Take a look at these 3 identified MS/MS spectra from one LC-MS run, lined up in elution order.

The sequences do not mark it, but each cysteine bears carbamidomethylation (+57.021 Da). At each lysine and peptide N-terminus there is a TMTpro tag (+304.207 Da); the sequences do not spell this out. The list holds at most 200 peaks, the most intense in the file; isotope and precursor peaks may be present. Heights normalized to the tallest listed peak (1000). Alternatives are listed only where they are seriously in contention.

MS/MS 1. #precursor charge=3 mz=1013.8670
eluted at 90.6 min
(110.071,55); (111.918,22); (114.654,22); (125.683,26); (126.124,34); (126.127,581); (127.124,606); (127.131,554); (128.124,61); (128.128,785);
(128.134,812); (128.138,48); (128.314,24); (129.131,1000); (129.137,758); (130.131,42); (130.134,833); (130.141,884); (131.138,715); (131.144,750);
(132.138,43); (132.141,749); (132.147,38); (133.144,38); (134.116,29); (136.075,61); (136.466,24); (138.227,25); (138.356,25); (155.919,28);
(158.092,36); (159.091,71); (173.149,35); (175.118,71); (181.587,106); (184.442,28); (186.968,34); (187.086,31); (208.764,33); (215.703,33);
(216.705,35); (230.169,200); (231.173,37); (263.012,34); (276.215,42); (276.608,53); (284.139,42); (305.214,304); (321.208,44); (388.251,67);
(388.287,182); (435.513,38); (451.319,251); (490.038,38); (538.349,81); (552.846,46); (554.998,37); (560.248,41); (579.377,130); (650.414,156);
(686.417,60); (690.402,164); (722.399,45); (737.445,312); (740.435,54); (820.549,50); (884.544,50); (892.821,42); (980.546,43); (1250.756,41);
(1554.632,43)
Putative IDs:
  M(ox)KPWFEVGEENSGWSAQK selected as M+1	0.85
Fragment assignments:
mz,ion
126.124,tag reporter
126.127,tag reporter
127.124,tag reporter
127.131,tag reporter
128.124,tag reporter
128.128,tag reporter
128.134,tag reporter
128.138,tag reporter
129.131,tag reporter
129.137,tag reporter
130.131,tag reporter
130.134,tag reporter
130.141,tag reporter
131.138,tag reporter
131.144,tag reporter
132.138,tag reporter
132.141,tag reporter
132.147,tag reporter
133.144,tag reporter
159.091,imm. W
305.214,cleaved tag
451.319,y1
560.248,internal PWFE
579.377,y2
650.414,y3
722.399,b6^2+
737.445,y4
820.549,b2-CH4SO
884.544,b2
980.546,y6
1250.756,b5-CH4SO

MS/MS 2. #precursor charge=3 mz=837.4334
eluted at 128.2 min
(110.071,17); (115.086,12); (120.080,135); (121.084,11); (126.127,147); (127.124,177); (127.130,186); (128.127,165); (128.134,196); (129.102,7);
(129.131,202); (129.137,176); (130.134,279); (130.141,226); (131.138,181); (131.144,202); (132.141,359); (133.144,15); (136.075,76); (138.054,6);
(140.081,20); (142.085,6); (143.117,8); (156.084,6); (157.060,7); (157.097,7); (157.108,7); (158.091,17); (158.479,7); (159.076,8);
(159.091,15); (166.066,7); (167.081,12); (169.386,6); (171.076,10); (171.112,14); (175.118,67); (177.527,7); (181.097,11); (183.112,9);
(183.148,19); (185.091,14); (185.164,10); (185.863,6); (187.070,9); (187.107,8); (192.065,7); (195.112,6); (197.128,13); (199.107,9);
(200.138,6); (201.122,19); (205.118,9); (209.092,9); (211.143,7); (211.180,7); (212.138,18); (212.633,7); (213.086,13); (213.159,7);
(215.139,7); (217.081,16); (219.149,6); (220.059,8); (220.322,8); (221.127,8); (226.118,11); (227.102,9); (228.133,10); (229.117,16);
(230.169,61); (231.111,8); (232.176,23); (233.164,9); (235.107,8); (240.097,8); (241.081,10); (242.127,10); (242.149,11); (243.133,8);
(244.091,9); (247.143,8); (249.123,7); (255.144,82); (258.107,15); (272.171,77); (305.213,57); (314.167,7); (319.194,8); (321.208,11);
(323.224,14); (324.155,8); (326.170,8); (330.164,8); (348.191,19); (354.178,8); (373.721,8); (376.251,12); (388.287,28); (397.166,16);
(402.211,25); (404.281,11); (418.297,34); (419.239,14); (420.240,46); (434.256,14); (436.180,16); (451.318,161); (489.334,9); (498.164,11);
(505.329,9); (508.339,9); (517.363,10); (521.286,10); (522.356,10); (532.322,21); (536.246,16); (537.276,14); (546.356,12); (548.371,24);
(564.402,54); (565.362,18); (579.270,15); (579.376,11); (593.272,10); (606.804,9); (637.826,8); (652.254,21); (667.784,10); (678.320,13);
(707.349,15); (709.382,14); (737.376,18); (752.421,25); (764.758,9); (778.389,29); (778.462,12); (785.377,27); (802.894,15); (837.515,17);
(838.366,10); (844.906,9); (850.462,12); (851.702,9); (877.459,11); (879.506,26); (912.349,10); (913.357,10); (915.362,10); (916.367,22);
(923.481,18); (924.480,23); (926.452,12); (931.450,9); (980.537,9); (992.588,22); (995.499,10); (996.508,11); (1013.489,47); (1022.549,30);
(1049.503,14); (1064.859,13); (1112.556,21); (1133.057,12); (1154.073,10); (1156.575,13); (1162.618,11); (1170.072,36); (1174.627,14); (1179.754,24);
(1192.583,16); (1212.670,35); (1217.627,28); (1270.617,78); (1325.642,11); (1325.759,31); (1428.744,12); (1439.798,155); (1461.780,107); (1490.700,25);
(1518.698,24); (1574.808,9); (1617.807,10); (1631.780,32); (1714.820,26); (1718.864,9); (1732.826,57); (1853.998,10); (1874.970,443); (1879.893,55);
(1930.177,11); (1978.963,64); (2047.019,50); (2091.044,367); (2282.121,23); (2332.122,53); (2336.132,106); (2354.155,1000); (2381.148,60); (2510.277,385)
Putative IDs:
  DTDAAVGDNIGYITFVLFPR, carrying a sodium ion in place of a proton (+21.982 Da) at an undetermined site	0.90
Fragment assignments:
mz,ion
120.080,imm. F
121.084,imm. F isotope
126.127,tag reporter
127.124,tag reporter
127.130,tag reporter
128.127,tag reporter
128.134,tag reporter
129.131,tag reporter
129.137,tag reporter
130.134,tag reporter
130.141,tag reporter
131.138,tag reporter
131.144,tag reporter
132.141,tag reporter
133.144,tag reporter
136.075,imm. Y
157.108,y1-H2O
158.091,y1-NH3
175.118,y1
228.133,internal AVG
242.149,internal AAV
255.144,y2-NH3
258.107,internal DAA
272.171,y2
305.213,cleaved tag
348.191,internal TFV
402.211,y3-NH3
419.239,y3
420.240,b1
521.286,b2
532.322,y4
707.349,b4
778.389,b5
778.462,y6
877.459,b6
879.506,y7
992.588,y8
995.499,y18^2+
1212.670,y10
1325.759,y11
1439.798,y12
1490.700,a12
1518.698,b12
1631.780,b13
1714.820,b14-H2O
1732.826,b14
1874.970,y17
1879.893,b15
1978.963,b16
2091.044,y19
2510.277,parent

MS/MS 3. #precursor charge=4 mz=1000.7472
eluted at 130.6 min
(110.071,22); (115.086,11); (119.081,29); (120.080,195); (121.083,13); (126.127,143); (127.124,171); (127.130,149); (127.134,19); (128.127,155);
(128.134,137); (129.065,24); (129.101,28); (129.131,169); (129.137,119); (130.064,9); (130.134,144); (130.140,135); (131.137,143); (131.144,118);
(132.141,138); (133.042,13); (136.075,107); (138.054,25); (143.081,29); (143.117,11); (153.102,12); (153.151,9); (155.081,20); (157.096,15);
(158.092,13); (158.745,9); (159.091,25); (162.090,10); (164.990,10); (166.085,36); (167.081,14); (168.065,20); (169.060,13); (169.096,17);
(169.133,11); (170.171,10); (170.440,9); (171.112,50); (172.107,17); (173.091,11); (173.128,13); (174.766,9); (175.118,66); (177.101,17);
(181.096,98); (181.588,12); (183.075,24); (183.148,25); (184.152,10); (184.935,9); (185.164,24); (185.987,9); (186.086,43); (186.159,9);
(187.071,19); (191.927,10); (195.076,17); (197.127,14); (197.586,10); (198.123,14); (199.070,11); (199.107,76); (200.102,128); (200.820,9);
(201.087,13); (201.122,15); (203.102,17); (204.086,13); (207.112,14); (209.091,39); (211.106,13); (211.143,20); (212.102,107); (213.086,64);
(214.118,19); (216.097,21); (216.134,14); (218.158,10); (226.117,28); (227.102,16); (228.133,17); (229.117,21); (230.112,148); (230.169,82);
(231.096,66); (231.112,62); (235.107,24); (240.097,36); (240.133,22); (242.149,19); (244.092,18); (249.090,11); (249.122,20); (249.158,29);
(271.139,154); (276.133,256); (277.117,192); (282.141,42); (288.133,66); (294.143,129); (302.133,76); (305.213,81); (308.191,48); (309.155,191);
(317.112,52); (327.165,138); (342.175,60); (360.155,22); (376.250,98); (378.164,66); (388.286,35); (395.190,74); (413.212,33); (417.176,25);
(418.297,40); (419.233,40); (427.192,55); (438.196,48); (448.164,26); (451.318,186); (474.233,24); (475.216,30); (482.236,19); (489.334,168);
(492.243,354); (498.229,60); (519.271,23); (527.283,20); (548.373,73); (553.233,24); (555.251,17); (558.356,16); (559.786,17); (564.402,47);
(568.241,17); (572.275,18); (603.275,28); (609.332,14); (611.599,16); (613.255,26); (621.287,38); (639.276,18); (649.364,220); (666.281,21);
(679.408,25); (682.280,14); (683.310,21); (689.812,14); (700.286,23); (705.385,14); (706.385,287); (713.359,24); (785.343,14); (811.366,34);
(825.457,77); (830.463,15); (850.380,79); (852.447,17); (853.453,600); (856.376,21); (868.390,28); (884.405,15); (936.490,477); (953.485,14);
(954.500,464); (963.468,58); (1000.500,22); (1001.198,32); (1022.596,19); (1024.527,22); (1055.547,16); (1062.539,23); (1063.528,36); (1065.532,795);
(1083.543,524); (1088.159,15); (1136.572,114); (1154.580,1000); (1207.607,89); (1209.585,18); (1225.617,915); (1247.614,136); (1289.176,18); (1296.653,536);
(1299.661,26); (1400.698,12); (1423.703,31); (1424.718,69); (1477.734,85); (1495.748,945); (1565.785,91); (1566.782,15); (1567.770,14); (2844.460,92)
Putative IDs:
  ALCGFTEAAAQAAYLVGVSDPNSQAGQQGLVEPTQF	0.90
Fragment assignments:
mz,ion
115.086,internal AA-CO
120.080,imm. F
121.083,imm. F isotope
126.127,tag reporter
127.124,tag reporter
127.130,tag reporter
127.134,tag reporter
128.127,tag reporter
128.134,tag reporter
129.065,internal AG
129.101,internal VG-CO
129.131,tag reporter
129.137,tag reporter
130.134,tag reporter
130.140,tag reporter
131.137,tag reporter
131.144,tag reporter
132.141,tag reporter
133.042,imm. C(cam)
136.075,imm. Y
143.081,internal AA
143.117,internal GL-CO
157.096,internal VG
158.092,internal GQ-CO
166.085,y1
171.112,internal GL
172.107,internal AQ-CO
173.091,internal EA-CO
181.096,internal PT-H2O
183.075,internal EA-H2O
186.086,internal GQ
199.107,internal PT
200.102,internal AQ
201.087,internal EA
201.122,internal VE-CO
203.102,internal TE-CO
207.112,internal AY-CO
209.091,internal EP-H2O
211.106,internal VE-H2O
212.102,internal PN
213.086,internal DP
214.118,internal AAA
216.097,internal SQ
227.102,internal EP
229.117,internal VE
230.112,internal TQ
231.096,internal TE
231.112,internal FT-H2O
235.107,internal AY
249.122,internal FT
271.139,internal AAQ
276.133,y2-H2O
277.117,y2-NH3
294.143,y2
302.133,internal TEA
305.213,cleaved tag
309.155,internal PTQ-H2O
327.165,internal PTQ
342.175,internal AAAQ
376.250,b1
378.164,y3-NH3
395.190,y3
427.192,internal PNSQ
474.233,y4-H2O
475.216,y4-NH3
489.334,b2
492.243,y4
498.229,internal PNSQA
555.251,internal PNSQAG
603.275,y5-H2O
621.287,y5
649.364,b3
706.385,b4
825.457,a5
853.453,b5
936.490,b6-H2O
954.500,b6
1055.547,a7
1065.532,b7-H2O
1083.543,b7
1136.572,b8-H2O
1154.580,b8
1207.607,b9-H2O
1225.617,b9
1296.653,b10
1424.718,b11
1477.734,b12-H2O
1495.748,b12

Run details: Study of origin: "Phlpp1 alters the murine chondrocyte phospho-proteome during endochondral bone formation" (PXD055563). Origin (species): Mus musculus. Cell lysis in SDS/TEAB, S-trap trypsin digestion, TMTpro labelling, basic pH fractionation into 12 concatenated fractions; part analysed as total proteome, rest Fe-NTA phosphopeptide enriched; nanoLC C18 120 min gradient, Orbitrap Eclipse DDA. Experimental condition: material: chondrocytes; extract: total protein (unenriched); fraction: 11. Digest: trypsin.